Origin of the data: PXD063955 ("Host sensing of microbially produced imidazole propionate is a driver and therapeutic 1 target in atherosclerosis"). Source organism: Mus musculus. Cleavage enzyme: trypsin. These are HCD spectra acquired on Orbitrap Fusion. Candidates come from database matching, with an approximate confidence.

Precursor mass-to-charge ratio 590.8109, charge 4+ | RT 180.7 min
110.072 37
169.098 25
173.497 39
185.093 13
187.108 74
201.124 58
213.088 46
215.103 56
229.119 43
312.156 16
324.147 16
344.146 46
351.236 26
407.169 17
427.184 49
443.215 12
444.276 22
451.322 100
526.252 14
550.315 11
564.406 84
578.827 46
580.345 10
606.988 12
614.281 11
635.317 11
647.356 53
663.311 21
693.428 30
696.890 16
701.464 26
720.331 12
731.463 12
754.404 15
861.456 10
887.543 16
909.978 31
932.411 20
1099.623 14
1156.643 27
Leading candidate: VDIDVPDVDVHGPDWHLK[TMTpro]
Posterior probability: 99%
Alternatives: none
Molecular formula: C101[13C]7H163N25[15N]2O32
Calculated monoisotopic mass: 2359.2133 Da
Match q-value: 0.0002
Protein: AHNAK nucleoprotein (Ahnak, E9Q616)
Taxon: Mus musculus
Measured neutral mass: 2359.214 Da
Annotation:
y1 451.32
y2 564.41
y3 701.46
y3^2 351.24
y4 887.54
y4^2 444.28
y6 1099.62
y6^2 550.32
y7 1156.64
y7^2 578.83
y8^2 647.36
y9^2 696.89
y10^2 754.40
y12^2 861.46
y13^2 909.98
y13^3 606.99
b2 215.10
b4 443.22
a2 187.11
internal-PD-CO 185.09
internal-DI-CO 201.12
internal-PD 213.09
internal-DI 229.12
internal-DVP 312.16
internal-WH 324.15
internal-DID 344.15
internal-HGPD 407.17
internal-DVPD 427.18
internal-PDVDV 526.25
internal-PDVDVH 663.31
immonium H 110.07